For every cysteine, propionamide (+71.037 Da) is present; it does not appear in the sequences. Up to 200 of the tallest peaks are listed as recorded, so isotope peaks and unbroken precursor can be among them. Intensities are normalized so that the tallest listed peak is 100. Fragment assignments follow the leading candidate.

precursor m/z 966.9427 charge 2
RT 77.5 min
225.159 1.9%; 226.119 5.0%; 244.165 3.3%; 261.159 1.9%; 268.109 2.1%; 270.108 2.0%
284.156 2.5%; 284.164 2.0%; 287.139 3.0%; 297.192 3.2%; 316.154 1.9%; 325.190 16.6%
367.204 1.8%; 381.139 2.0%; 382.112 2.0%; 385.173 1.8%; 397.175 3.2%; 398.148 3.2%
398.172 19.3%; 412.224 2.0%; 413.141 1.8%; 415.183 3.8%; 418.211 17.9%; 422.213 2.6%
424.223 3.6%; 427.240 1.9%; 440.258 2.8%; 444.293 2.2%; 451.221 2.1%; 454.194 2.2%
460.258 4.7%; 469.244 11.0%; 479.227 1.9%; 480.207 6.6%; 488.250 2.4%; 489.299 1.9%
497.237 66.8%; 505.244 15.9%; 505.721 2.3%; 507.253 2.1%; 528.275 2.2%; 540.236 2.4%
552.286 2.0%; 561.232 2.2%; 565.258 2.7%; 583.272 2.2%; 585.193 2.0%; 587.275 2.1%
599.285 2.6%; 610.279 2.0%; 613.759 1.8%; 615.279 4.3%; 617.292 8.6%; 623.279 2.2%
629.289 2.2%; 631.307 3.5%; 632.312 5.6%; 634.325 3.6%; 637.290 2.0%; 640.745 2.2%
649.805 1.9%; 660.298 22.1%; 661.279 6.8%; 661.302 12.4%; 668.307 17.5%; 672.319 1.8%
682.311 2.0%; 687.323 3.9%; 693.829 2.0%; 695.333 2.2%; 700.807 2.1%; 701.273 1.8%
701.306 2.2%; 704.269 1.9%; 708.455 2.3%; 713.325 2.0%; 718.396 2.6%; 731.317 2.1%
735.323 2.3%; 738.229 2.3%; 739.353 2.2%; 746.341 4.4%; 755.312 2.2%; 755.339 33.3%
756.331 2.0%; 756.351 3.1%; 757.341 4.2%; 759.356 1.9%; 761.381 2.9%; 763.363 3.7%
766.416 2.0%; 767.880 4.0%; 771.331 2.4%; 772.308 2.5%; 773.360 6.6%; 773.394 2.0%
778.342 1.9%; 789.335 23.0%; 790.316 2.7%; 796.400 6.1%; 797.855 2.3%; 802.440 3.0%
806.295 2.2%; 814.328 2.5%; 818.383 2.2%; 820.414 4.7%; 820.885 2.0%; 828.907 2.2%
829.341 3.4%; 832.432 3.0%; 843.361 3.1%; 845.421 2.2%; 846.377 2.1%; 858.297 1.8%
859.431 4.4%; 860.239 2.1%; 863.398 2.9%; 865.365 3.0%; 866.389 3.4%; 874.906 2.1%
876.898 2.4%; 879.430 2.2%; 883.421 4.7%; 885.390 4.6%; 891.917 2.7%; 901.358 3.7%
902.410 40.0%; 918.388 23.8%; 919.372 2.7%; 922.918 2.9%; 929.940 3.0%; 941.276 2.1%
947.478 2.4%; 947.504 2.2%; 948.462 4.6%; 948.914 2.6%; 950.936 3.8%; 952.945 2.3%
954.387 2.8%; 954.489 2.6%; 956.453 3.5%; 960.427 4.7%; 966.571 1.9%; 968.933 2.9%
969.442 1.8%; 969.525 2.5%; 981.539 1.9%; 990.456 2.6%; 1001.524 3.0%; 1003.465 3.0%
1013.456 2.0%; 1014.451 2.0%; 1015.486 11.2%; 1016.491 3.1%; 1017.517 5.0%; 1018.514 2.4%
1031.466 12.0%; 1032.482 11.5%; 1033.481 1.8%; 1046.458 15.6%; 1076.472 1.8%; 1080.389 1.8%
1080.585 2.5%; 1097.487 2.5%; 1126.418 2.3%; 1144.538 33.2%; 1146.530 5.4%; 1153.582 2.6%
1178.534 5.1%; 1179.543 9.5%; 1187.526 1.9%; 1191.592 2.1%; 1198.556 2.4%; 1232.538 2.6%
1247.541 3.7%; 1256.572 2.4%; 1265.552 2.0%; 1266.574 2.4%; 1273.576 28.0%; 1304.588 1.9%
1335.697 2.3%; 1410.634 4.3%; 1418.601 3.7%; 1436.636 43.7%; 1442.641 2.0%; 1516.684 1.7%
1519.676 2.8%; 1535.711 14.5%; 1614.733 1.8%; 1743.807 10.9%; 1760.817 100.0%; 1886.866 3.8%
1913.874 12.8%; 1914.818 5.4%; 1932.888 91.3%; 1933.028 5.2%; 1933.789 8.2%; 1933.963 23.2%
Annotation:
* 226.119 = internal PQ
* 244.165 = y2
* 261.159 = internal LF
* 270.108 = b3
* 381.139 = b4-NH3
* 398.172 = b4
* 418.211 = y3
* 479.227 = b5-H2O
* 480.207 = b5-NH3
* 488.250 = internal PQVY
* 497.237 = b5
* 505.244 = y4
* 617.292 = internal PQVYE
* 637.290 = y10^2
* 660.298 = b6
* 661.302 = b6 M+1
* 668.307 = y5
* 755.339 = y6
* 759.356 = y12-H2O^2
* 771.331 = b7-H2O
* 772.308 = b7-NH3
* 789.335 = b7
* 885.390 = y7-NH3
* 901.358 = b8-NH3
* 902.410 = y7
* 918.388 = b8
* 1013.456 = b9-H2O
* 1014.451 = b9-H2O M+1
* 1015.486 = y8
* 1016.491 = y8 M+1
* 1031.466 = b9
* 1144.538 = y9
* 1178.534 = b10
* 1247.541 = b11-H2O
* 1265.552 = b11
* 1273.576 = y10
* 1410.634 = b12-H2O
* 1436.636 = y11
* 1535.711 = y12
* 1743.807 = y14-NH3
* 1760.817 = y14
Proposed peptide: GDPQVYEELFSYSCPK (99%)
Modifications: only the fixed ones
Calculated monoisotopic mass: 1931.8611 Da
Explained intensity: 51%
Protein match: Eukaryotic translation initiation factor 3 subunit L (EIF3L, Q9Y262)
Residues: 404-419
Protein's organism: Homo sapiens
Neutral mass: 1931.871 Da

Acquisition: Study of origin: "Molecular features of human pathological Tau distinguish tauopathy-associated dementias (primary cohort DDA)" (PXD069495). The biological material was derived from Homo sapiens. Digestion was done with trypsin. The instrument used was timsTOF Pro.